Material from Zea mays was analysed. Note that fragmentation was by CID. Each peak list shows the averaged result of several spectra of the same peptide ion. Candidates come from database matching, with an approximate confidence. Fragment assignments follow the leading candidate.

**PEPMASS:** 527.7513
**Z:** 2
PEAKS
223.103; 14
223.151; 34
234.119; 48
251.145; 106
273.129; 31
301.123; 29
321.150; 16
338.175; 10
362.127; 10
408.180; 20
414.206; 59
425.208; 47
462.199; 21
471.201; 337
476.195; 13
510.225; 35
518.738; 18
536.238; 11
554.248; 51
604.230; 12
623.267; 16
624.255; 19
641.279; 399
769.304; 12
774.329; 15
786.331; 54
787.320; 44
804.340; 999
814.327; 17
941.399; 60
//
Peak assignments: 804.34 y6, 641.28 y5, 471.20 y7++, 251.15 b2, 941.40 y7, 414.21 b3, 786.33 y6-H2O, 554.25 y4, 425.21 y3, 787.32 y6-NH3, 223.15 a2, 273.13 internal-HY-CO, 301.12 internal-HY, 462.20 y7-H2O++, 408.18 y3-NH3, 624.26 y5-NH3, 518.74 precursor-H2O++, 623.27 y5-H2O, 536.24 y4-H2O, 338.18 y2
Ranked matches:
1. LHYSESYR (secure, 99%)
Modifications: none; Monoisotopic mass: 1053.4880 Da; Bond coverage: 6 of 7; Residues whose order the peaks leave open: Y7-R8